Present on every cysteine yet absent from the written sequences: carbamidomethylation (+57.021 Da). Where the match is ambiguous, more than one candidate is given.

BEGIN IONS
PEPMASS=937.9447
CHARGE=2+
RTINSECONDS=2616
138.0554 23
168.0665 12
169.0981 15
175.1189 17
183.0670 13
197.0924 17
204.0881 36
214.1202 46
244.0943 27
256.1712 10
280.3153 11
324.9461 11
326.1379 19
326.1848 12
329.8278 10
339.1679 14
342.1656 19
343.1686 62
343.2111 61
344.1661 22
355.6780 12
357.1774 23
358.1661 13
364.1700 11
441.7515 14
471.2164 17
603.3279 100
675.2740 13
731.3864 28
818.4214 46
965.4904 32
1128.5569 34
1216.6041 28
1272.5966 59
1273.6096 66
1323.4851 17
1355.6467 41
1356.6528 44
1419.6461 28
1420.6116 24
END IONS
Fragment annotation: [(175.1189, "y1"), (343.2111, "y3"), (603.3279, "y5"), (731.3864, "y6"), (818.4214, "y7"), (965.4904, "y8"), (1128.5569, "y9"), (1419.6461, "y12"), (214.1202, "b2"), (326.1848, "y3-NH3"), (1355.6467, "y12-CH4SO"), (197.0924, "b2-NH3"), (326.1379, "b3-NH3"), (169.0981, "int. PA"), (244.0943, "int. NE"), (339.1679, "int. NEI-H2O"), (357.1774, "int. NEI"), (1356.6528, "y12-CH4SO M+1")]
Plausible peptides:
- VNEIM(ox)GSYFSQPYPAR | 0.99
Elemental formula: C84H123N21O26S; Precursor error: +4.2 ppm; Intensity explained: 54%; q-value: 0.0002; Precursor neutral mass: 1873.875 Da

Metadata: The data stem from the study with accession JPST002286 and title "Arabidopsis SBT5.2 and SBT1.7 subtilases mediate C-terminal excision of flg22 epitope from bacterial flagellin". Sample conditions: organism: Arabidopsis thaliana; strain: Columbia; material: submerged culture medium; genotype: wild type; medium: B5 liquid medium with 1% sucrose; extract: Lys-C/trypsin digest. Proteolysis: trypsin. Mass spectrometer Q Exactive, fragmentation HCD.